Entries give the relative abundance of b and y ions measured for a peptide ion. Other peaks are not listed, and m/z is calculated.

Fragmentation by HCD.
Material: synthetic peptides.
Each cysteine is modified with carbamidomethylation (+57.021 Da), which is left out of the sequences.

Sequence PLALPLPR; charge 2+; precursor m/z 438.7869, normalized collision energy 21
175.119   1 y1
211.144   33 b2
241.658   1 y4++
272.172   2 y2
282.181   44 b3
298.200   1 y5++
385.256   1 y3
390.261   1 y7++
395.265   32 b4
482.309   100 y4
492.318   1 b5
595.393   20 y5
605.402   1 b6
666.430   81 y6
779.514   16 y7

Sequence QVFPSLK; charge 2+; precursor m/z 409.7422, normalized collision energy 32
147.113   37 y1
222.644   13 y4++
228.134   5 b2
260.197   23 y2
296.179   8 y5++
347.229   28 y3
375.203   1 b3
444.282   100 y4
472.255   1 b4
591.350   43 y5
672.372   1 b6
690.419   3 y6

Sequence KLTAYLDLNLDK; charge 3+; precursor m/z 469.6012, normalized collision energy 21
147.113   3 y1
242.186   1 b2
262.140   6 y2
289.171   1 b5++
301.679   8 y5++
343.234   3 b3
345.713   4 b6++
359.193   9 y6++
375.224   8 y3
403.226   4 b7++
414.271   23 b4
415.735   13 y7++
489.267   34 y4
577.334   100 b5
602.351   29 y5
690.419   13 b6
717.378   87 y6
805.445   26 b7
830.462   13 y7
918.529   3 b8

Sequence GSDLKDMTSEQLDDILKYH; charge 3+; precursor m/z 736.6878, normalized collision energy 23
156.077   74 y1
260.088   8 b3
319.140   12 y2
337.205   5 y5++
373.172   11 b4
394.719   9 y6++
447.235   19 y3
452.232   8 y7++
508.774   11 y8++
532.732   8 b10++
560.319   22 y4
572.803   9 y9++
596.761   18 b11++
637.325   11 y10++
653.303   8 b12++
680.841   7 y11++
710.817   4 b13++
731.365   100 y12++
768.330   10 b14++
788.430   31 y6
824.872   5 b15++
848.382   7 b8
854.398   24 y14++
903.457   38 y7
918.446   21 y15++
945.462   6 b17++
1016.541   16 y8
1026.993   32 b18++
1064.456   19 b10
1144.600   6 y9
1192.515   11 b11

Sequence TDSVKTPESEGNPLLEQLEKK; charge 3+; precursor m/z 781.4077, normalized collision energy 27
147.113   12 y1
217.082   25 b2
275.208   20 y2
304.114   16 b3
403.182   11 b4
404.250   5 y3
444.263   2 y7++
473.230   2 b9++
500.806   2 y8++
517.334   4 y4
531.277   10 b5
537.751   5 b10++
549.332   100 y9++
566.262   6 b11++
606.353   10 y10++
623.283   17 b12++
632.325   31 b6
634.864   14 y11++
645.393   7 y5
671.810   14 b13++
699.385   2 y12++
728.352   7 b14++
742.901   6 y13++
774.436   33 y6
784.894   3 b15++
849.415   3 b16++
855.949   55 y15++
858.420   12 b8
887.520   40 y7
906.473   40 y16++
913.444   3 b17++
945.452   6 b9
970.520   26 y17++
1000.604   13 y8
1020.055   3 y18++
1034.508   4 b19++
1063.571   8 y19++
1074.495   7 b10
1097.656   48 y9
1131.516   12 b11
1245.559   39 b12
1268.721   5 y11
1484.796   2 y13